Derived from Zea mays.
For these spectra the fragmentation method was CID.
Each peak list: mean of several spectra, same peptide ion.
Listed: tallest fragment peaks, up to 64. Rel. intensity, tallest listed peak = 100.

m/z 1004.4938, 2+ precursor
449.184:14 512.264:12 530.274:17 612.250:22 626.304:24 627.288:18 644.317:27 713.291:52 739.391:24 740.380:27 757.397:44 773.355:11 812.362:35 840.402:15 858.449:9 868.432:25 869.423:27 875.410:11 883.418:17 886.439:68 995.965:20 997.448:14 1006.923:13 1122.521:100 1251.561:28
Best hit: EISLSNLEPNVVTYNC[+57.0215]R (high, 99%)
PTMs: carbamidomethylation on C16
Chemical formula: C85H138N24O30S
Monoisotopic mass: 2006.9731 Da
Intensity explained: 87%
Bond coverage: 9 of 16
Peak identities: 449.18 is y3 | 512.26 is b5-H2O | 530.27 is b5 | 612.25 is y4 | 627.29 is b6-NH3 | 644.32 is b6 | 713.29 is y5 | 739.39 is b7-H2O | 740.38 is b7-NH3 | 757.40 is b7 | 812.36 is y6 | 858.45 is a8 | 868.43 is b8-H2O | 869.42 is b8-NH3 | 883.42 is y15^2+ | 886.44 is b8 | 995.97 is p-NH3^2+ | 1122.52 is y9 | 1251.56 is y10